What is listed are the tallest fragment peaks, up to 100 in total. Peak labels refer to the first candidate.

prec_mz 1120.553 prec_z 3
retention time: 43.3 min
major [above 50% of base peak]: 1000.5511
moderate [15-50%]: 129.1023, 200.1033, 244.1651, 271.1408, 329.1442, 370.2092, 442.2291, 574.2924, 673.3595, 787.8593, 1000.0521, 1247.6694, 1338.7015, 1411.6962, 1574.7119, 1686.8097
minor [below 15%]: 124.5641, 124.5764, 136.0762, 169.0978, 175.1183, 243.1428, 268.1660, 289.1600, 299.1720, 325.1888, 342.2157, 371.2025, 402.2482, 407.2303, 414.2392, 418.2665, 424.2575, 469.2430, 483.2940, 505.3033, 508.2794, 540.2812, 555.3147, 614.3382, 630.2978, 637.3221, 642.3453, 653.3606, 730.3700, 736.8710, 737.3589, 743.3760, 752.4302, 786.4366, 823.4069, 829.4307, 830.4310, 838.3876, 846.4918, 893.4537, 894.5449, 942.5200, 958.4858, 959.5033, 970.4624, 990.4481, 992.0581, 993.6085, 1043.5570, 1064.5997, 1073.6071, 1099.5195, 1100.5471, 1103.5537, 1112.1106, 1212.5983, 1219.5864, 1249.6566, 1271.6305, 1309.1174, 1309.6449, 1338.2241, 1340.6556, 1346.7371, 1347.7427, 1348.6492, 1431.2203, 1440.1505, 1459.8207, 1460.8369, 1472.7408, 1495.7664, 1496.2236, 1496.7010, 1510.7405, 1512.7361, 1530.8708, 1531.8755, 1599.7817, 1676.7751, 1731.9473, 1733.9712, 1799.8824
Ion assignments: 175.1183 y1 +R; 289.1600 y2 +N; 402.2482 y3 +L; 574.2924 y5 +GD; 673.3595 y6 +V; 786.4366 y7 +I; 958.4858 y9 +GD; 1219.5864 y11 +NM[+15.9949]; 1574.7119 y14 +PEE; 787.8593 y14++; 838.3876 y15++ +T; 1309.1174 y23++; 200.1033 b3 +AAG; 271.1408 b4 +A; 370.2092 b5 +V; 483.2940 b6 +I; 614.3382 b7 +M; 743.3760 b8 +E; 1472.7408 b14; 736.8710 b14++; 893.4537 b17++ +VLT; 442.2291 y8-H2O++; 243.1428 a4; 342.2157 a5; 299.1720 int(AGAV)
Proposed peptide: AAGAVIMEPIMKMEVLTPEENM[+15.9949]GDIVGDLNR - secure, 99%
Mods: oxidation on M22; Formula: C142H239N37O48S4; Theoretical neutral mass: 3358.6281 Da; Share of listed intensity explained: 27%; Cleavages seen: 17 of 30; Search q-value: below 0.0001; From protein: Elongation factor G (fusA, F0REZ0); Residues: 610-640; Precursor neutral mass: 3358.637 Da
Apparently also in the isolation window: AQELLSSTAQLEFWETYPK, charge 2, m/z 1121.06; its peaks: 244.1651 y2; 329.1442 b3; 407.2303 y3; 508.2794 y4; 555.3147 b5; 637.3221 y5; 642.3453 b6; 830.4310 b8; 970.4624 y7; 1212.5983 y9; 1340.6556 y10; 1411.6962 y11; 1512.7361 y12; 1686.8097 y14; 1799.8824 y15

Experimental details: The study's record names Cellulophaga lytica and Pseudosulfitobacter pseudonitzschiae. Sample details: material: cells from agar colonies; medium: RMAR agar (1.2% agar). enzyme=trypsin. Fragment spectra were generated by HCD and measured on Orbitrap Exploris 480.